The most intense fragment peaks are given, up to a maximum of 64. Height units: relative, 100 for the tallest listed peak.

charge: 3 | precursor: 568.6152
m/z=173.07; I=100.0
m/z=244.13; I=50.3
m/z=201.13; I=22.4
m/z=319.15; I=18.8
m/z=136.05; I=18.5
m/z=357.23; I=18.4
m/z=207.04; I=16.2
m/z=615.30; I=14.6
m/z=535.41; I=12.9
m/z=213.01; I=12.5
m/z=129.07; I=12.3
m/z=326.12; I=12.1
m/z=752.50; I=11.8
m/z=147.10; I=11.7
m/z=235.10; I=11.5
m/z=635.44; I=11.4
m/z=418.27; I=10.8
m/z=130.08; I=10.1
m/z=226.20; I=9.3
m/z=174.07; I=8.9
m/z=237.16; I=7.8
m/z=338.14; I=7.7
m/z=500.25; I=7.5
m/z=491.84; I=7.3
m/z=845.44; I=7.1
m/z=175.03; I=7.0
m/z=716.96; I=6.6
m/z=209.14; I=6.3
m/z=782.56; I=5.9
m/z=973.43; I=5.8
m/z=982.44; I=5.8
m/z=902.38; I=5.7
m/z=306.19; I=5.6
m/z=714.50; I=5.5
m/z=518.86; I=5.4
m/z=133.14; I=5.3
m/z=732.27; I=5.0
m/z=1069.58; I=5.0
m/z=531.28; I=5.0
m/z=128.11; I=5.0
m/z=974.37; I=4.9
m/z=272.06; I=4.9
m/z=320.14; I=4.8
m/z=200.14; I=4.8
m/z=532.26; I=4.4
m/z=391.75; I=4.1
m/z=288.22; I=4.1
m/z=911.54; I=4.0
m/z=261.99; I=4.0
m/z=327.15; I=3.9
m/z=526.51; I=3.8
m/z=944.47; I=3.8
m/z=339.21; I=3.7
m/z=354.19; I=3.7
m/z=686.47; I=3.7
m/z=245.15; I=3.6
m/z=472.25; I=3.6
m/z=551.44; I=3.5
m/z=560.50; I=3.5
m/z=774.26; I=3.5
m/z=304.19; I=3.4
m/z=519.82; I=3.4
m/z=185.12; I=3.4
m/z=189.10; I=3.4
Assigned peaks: y1 +K 147.10, y3 +GD 319.15, y4 +V 418.27, y5 +L 531.28, y8 +DQA 845.44, y9 +H 982.44, y9²⁺ 491.84, y10 +S 1069.58, y10²⁺ 535.41, y10³⁺ 357.23, y13²⁺ +YAE 716.96, y14²⁺ +A 752.50, b2 +SI 201.13, y1-H2O 129.07, a2 173.07, a3 244.13, imm Y 136.05
Peptide call: SIAYAESHDQALVGDK
Reliability: confident, 99%
Alternatives: none close
Modified residues: none
Molecular formula: C73H114N20O27
Error: +4.4 ppm
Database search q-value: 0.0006
Neutral mass: 1702.824 Da

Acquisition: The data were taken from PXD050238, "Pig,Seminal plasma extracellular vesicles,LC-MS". Sample origin: Sus scrofa domesticus. Enzyme used for proteolysis: trypsin. Spectra were recorded on Orbitrap Fusion using HCD fragmentation. MS2 resolution: low (0.5 m/z tolerance).